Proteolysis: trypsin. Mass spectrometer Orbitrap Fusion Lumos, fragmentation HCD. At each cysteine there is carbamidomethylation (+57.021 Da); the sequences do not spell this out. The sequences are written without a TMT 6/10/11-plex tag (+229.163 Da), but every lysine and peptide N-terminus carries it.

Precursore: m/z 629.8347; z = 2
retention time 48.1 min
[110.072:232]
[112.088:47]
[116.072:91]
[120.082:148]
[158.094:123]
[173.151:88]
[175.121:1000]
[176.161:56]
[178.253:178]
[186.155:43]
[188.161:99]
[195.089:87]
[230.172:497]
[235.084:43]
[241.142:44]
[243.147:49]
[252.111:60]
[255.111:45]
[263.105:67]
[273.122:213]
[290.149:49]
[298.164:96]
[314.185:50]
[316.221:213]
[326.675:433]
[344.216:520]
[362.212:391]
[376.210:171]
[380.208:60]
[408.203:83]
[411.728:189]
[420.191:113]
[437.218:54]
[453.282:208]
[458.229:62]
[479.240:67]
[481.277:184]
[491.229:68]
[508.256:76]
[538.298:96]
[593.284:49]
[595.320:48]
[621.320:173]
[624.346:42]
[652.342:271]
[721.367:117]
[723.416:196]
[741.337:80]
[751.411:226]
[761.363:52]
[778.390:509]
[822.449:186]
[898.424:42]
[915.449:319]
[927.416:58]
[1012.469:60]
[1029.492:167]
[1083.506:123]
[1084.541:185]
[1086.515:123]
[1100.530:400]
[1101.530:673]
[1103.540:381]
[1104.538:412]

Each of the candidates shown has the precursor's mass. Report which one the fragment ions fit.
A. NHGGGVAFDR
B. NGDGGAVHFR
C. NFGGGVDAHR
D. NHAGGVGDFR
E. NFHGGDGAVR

A; NHGGGVAFDR. The number of matched b and y ions is 19 for A, 5 for B, 5 for C, 10 for D and 5 for E.

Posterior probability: 0.99
Labelled peaks: immonium H at 110.07; immonium R-NH3 at 112.09; immonium F at 120.08; y1-NH3 at 158.09; y1 at 175.12; int(HG) at 195.09; whole tag at 230.17; int(HGG) at 252.11; int(FD) at 263.11; y2-NH3 at 273.12; y2 at 290.15; a1 at 316.22; b5 2+ at 326.68; b1 at 344.22; b6 2+ at 376.21; b7 2+ at 411.73; y3-NH3 at 420.19; y3 at 437.22; a2 at 453.28; y9 2+ at 458.23; b2 at 481.28; y4-NH3 at 491.23; y4 at 508.26; b3 at 538.30; b4 at 595.32; precursor-NH3 2+ at 621.32; a5 at 624.35; b5 at 652.34; y7 at 721.37; a6 at 723.42; b6 at 751.41; y8-NH3 at 761.36; y8 at 778.39; b7 at 822.45; y9-NH3 at 898.42; y9 at 915.45; b9 at 1084.54